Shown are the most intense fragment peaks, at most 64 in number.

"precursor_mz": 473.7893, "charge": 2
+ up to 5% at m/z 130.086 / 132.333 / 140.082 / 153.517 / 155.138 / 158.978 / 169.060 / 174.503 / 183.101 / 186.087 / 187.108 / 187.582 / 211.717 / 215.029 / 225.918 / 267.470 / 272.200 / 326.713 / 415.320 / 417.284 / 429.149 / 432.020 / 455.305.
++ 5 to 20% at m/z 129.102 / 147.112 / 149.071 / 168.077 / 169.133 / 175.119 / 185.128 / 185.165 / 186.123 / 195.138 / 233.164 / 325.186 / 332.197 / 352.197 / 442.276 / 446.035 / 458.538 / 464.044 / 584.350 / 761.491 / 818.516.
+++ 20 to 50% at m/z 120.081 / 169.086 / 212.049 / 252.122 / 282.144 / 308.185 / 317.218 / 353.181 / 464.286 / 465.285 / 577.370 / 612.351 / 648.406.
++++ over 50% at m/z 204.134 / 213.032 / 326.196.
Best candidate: QGLALFIGK (99%)
Chemical formula: C45H75N11O11; Error: -0.7 ppm; Bonds covered: 8 of 8; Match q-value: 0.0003; Protein: Cytochrome C peroxidase (THSYN_18875, A0A2K8UB42); Protein positions: 212-220; Species: Candidatus Thiodictyon; Precursor neutral mass: 945.564 Da
What each peak is: 204.134: y2, 612.351: b6-H2O, 464.286: y4, 648.406: y6, 353.181: b4-NH3, 317.218: y3, 577.370: y5, 282.144: b3-NH3, 120.081: immonium F, 352.197: b4-H2O, 332.197: internal ALF, 186.123: y2-H2O, 129.102: y1-H2O, 761.491: y7, 147.112: y1, 185.128: internal LA, 818.516: y8, 168.077: b2-H2O, 186.087: b2, 130.086: y1-NH3, 169.060: b2-NH3, 187.108: y2-NH3

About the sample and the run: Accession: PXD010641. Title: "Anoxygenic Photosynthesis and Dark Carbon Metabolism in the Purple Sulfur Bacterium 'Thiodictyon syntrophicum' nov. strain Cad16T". Source species: Candidatus Thiodictyon syntrophicum str. Cad16. Cell pellets lysed in sodium deoxycholate, sonicated, digested with iST kit; nanoLC C18 column, Q Exactive DDA, label-free quantification with MaxQuant. Experimental condition: strain: Cad16T; genome: GCA_002813775.1; material: cells from in situ dialysis bag culture; medium: autotrophic Pfennig's medium II; setting: Lake Cadagno chemocline, in situ. Cleavage enzyme: trypsin. Instrument used: Q Exactive. Fragmentation used: HCD.